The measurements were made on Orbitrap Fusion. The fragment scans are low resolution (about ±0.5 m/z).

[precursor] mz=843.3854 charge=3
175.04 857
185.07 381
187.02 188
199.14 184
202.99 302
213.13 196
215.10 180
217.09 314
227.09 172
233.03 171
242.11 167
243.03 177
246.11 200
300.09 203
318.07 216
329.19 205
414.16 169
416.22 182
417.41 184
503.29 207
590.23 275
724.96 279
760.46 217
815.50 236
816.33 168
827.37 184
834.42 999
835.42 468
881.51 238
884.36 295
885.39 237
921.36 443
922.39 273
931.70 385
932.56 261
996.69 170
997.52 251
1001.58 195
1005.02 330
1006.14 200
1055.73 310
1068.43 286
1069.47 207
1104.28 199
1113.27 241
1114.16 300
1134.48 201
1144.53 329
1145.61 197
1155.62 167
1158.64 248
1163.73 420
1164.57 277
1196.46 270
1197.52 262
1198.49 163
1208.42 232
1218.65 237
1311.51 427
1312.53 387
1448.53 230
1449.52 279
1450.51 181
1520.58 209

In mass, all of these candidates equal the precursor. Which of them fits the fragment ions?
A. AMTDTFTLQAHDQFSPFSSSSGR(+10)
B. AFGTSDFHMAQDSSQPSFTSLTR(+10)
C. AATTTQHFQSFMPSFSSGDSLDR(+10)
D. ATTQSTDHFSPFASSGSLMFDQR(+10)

The answer is A, AMTDTFTLQAHDQFSPFSSSSGR(+10). For the b and y ions, the match counts are 22 for A, 2 for B, 6 for C and 4 for D.

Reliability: high, 99%
Fragment matches: 175.04: a2; 185.07: y1; 202.99: b2; 242.11: y2; 329.19: y3; 416.22: y4; 503.29: y5; 590.23: y6; 724.96: y13^2; 760.46: y14^2; 815.50: y15-H2O^2; 834.42: y8; 835.42: y8 isotope; 921.36: y9; 922.39: y9 isotope; 931.70: y17^2; 1005.02: y18^2; 1055.73: y19^2; 1068.43: y10; 1069.47: y10 isotope; 1113.27: y20^2; 1163.73: y21^2; 1196.46: y11; 1311.51: y12; 1312.53: y12 isotope; 1448.53: y13